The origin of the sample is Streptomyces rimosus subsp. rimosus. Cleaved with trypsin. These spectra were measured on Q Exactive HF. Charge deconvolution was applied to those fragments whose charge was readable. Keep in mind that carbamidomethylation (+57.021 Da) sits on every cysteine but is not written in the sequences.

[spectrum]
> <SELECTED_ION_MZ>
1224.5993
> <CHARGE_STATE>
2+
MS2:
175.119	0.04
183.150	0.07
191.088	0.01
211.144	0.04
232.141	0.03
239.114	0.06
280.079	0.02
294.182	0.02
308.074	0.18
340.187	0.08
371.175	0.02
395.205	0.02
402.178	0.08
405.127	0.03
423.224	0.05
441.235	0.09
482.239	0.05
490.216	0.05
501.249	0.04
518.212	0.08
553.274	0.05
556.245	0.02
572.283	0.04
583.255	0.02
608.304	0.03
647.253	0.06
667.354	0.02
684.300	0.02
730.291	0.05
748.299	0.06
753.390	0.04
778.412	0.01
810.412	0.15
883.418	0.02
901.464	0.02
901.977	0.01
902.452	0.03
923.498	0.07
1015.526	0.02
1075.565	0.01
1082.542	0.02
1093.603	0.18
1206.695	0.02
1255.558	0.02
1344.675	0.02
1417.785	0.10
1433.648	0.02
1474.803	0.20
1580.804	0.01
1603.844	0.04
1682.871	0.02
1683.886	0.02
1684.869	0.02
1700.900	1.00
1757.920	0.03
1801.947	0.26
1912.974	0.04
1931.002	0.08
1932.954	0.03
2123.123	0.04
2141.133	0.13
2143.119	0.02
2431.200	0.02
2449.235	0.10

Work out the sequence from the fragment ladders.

Since the precursor at m/z 1224.5993 has charge 2+, its neutral mass is 2447.184 Da.

y series, reading in from the C-terminus, initial value water plus a proton (19.018):
y1 175.119: +156.101 = R
y2 232.141: +57.022 = G
y3 395.205: +163.064 = Y
y4 482.239: +87.034 = S
y5 553.274: +71.035 = A
y7 753.390: +200.116 = a gap that could be L/I + S, or T + V
y8 810.412: +57.022 = G
y9 923.498: +113.086 = L/I
y11 1093.603: +170.105 = a gap that could be A + V, or G + L/I
y12 1206.695: +113.092 = L/I
y14 1417.785: +211.090 = a gap that could be N + P
y15 1474.803: +57.018 = G
y16 1603.844: +129.041 = E
y17 1700.900: +97.056 = P
y18 1801.947: +101.047 = T
y19 1931.002: +129.055 = E
y21 2141.133: +210.131 = a gap that could be L/I + P
From the end of the y ladder to the whole peptide (MH+): 307.06 = a gap that could be C(+57.02) + M(+15.99)

From the N-terminus, the b series, with one proton (1.007) as its origin:
b2 308.074: +307.067 = a gap that could be C(+57.02) + M(+15.99)
b3 405.127: +97.053 = P
b4 518.212: +113.085 = L/I
b5 647.253: +129.041 = E
b6 748.299: +101.046 = T

These singly charged ions give only part of the sequence: [307.067]PLETPEG[211.090]L[170.105]LG[200.116]ASYGR. Read L as L or I.

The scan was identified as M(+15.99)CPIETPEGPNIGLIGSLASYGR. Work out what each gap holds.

307.067 = M(+15.99)C(+57.02) (calculated 307.066)
211.090 = PN (calculated 211.096)
170.105 = GL (calculated 170.106)
200.116 = SL (calculated 200.116)
Peptide mass: 2447.182 Da (calculated).

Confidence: secure, 99%
What each peak is:
175.12 y1
183.15 PI-CO internal
211.14 PI internal
232.14 y2
280.08 a2
308.07 b2
340.19 PIE internal
371.18 CPI internal
395.21 y3
405.13 b3
441.24 PIET internal
482.24 y4
490.22 a4
518.21 b4
553.27 y5
583.26 b5-CH4SO
608.30 PEGPNI internal
647.25 b5
684.30 b6-CH4SO
730.29 b6-H2O
748.30 b6
753.39 y7
810.41 y8
923.50 y9
1093.60 y11
1206.70 y12
1417.79 y14
1474.80 y15
1603.84 y16
1683.89 y17-NH3
1700.90 y17
1801.95 y18
1912.97 y19-H2O
1931.00 y19
2123.12 y21-H2O
2141.13 y21